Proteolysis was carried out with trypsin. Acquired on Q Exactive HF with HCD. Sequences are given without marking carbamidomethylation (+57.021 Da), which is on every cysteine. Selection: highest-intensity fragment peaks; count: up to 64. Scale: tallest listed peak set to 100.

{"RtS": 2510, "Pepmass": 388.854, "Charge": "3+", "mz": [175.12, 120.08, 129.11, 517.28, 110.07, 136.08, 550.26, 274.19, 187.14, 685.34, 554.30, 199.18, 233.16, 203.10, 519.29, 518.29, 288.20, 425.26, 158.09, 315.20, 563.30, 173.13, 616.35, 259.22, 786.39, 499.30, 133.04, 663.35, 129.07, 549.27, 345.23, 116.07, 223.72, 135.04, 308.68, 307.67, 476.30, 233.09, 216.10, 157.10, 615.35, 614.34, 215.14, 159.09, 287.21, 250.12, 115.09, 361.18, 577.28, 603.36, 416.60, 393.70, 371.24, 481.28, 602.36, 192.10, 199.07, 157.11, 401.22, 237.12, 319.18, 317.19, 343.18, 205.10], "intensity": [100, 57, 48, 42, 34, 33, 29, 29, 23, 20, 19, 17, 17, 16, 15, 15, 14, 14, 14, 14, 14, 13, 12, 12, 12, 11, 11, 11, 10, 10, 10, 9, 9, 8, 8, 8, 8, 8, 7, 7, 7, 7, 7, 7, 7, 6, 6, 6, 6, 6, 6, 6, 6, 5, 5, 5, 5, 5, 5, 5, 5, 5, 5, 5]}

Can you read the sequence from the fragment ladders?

The precursor has m/z 388.854 and charge 3+, which gives a neutral mass of 1163.540 Da.

y ions in order from the C-terminus, measured from water plus a proton (19.018):
y1 175.12: +156.10 = R
y2 288.20: +113.08 = L/I
y3 425.26: +137.06 = H
y4 554.30: +129.04 = E
y5 685.34: +131.04 = M
y6 786.39: +101.05 = T
Last y ion to MH+: 378.16 = an open gap

Together the steps give [378.16]TMEHLR, with each open stretch written as its mass. L is written for L/I.

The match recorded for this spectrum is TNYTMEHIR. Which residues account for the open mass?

The gap of 378.16 is TNY, calculated 378.154.
Calculated mass 1163.539 Da; observed 1163.540 Da.

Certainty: confident, 99%
Peak annotations:
ion	m/z
y1	175.12
y2	288.20
y3	425.26
y4	554.30
y5	685.34
y5++	343.18
y6	786.39
y6++	393.70
b2	216.10
y1-H2O	157.11
y1-NH3	158.09
b2-NH3	199.07
imm H	110.07
imm Y	136.08